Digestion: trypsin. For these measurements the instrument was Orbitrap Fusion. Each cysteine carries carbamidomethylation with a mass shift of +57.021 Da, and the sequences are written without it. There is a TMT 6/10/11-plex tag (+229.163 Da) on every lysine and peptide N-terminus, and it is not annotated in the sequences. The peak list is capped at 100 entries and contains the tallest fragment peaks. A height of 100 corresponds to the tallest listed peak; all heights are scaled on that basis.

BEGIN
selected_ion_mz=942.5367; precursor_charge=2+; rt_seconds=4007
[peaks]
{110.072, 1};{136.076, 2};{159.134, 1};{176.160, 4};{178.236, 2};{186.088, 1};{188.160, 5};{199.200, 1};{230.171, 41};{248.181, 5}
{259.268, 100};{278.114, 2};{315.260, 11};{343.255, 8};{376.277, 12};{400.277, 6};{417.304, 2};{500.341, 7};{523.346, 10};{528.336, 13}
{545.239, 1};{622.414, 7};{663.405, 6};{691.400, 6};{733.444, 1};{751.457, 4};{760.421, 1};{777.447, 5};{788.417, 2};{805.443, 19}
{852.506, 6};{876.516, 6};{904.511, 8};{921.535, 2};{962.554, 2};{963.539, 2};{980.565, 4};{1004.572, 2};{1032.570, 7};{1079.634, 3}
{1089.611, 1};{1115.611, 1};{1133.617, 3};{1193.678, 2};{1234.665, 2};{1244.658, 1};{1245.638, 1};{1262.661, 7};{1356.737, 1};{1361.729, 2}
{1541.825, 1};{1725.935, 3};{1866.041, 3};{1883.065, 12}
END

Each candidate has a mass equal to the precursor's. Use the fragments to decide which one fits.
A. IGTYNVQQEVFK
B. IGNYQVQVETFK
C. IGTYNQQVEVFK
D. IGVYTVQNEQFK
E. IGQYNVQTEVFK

Choice E (IGQYNVQTEVFK). Counting the matched b and y ions gives 10 for A, 12 for B, 10 for C, 6 for D and 20 for E.

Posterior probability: 99%
Peak labels:
cleaved tag	230.171
b_5	805.443
b_3	528.336
y_1	376.277
a_1	315.260
y_2	523.346
b_1	343.255
b_6	904.511
b_7	1032.570
b_9	1262.661
y_3	622.414
a_3	500.341
b_2	400.277
b_4	691.400
a_6	876.516
a_4	663.405
y_5	852.506
a_5	777.447
y_6	980.565
y_4	751.457
b_8	1133.617
y_7	1079.634
Imm-Y	136.076
a_9	1234.665
y_6-H2O	962.554
y_6-NH3	963.539
b_10	1361.729
y_8	1193.678
internal-YN	278.114
a_7	1004.572
b_5-NH3	788.417
internal-GQ	186.088
y_9	1356.737
b_8-H2O	1115.611
b_9-NH3	1245.638
y_11	1541.825
y_4-H2O	733.444
b_9-H2O	1244.658